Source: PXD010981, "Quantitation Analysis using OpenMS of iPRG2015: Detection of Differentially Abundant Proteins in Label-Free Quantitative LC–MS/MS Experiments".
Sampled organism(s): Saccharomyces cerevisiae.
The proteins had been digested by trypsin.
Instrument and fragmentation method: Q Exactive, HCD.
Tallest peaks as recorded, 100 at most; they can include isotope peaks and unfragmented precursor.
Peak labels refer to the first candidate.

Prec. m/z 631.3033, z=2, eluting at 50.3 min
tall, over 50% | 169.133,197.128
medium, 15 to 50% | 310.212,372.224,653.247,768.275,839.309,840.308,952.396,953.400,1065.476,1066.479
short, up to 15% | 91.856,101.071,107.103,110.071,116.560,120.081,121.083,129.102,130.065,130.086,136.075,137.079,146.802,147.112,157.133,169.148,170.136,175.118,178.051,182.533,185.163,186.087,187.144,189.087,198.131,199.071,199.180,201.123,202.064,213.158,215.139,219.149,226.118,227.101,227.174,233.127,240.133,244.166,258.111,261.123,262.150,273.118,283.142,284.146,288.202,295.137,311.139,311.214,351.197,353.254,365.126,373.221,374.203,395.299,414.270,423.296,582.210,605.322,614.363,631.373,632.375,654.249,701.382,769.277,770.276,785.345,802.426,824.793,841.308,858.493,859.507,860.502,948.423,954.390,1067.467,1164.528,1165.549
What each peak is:
  175.12 y1 +R
  262.15 y2 +S
  582.21 y4 +C(+57.02)C(+57.02)
  653.25 y5 +A
  768.28 y6 +D
  839.31 y7 +A
  952.40 y8 +L
  1065.48 y9 +I
  197.13 b2 +PV
  310.21 b3 +I
  423.30 b4 +L
  169.13 a2
  395.30 a4
  185.16 VI-CO internal
  199.18 IL-CO internal
  213.16 VI internal
  227.17 IL internal
  170.14 a2 isotope
  198.13 b2 isotope
  311.21 b3 isotope
  654.25 y5 isotope
  769.28 y6 isotope
  770.28 y6 2nd isotope
  840.31 y7 isotope
  841.31 y7 2nd isotope
  953.40 y8 isotope
  1066.48 y9 isotope
Match: PVILADAC(+57.02)C(+57.02)SR - 99%
Elemental formula: C51H88N16O17S2
Theoretical neutral mass: 1260.5955 Da
Bonds covered: 8 of 10
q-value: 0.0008
Precursor neutral mass: 1260.592 Da
Cleavage: one end was not made by the enzyme
Residues the ladder does not order: P1-V2